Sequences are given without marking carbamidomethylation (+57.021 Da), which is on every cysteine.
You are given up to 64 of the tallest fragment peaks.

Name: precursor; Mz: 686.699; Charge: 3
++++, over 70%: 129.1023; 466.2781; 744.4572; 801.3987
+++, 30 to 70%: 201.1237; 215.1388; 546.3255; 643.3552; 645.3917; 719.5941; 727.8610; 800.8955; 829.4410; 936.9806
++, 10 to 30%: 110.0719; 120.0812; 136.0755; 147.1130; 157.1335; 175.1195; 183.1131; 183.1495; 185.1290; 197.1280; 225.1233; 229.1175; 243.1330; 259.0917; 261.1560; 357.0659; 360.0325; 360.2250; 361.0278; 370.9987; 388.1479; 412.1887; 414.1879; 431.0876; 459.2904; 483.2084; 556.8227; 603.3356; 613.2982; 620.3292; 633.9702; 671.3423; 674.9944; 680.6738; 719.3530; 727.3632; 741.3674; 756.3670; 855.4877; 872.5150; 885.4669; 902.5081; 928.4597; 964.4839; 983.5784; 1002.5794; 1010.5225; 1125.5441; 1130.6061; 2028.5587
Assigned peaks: y1 +K (147.1130) | y2 +N (261.1560) | y3 +V (360.2250) | y4 +V (459.2904) | y5 +S (546.3255) | y6 +V (645.3917) | y7 +V (744.4572) | y8 +Q (872.5150) | y10 +EE (1130.6061) | b7 (928.4597) | y1-H2O (129.1023) | y8-NH3 (855.4877)
Proposed sequence: SQQWRELEEQVVSVVNK (0.90)
Chemical formula: C89H144N26O30
Backbone bonds with an ion: 9 of 16
Protein match: Trafficking protein particle complex subunit 8 (TRAPPC8, Q9Y2L5)
Position in protein: 707-723
Measured neutral mass: 2057.075 Da

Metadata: Material from Homo sapiens was analysed. The technique used to fragment the peptides was HCD.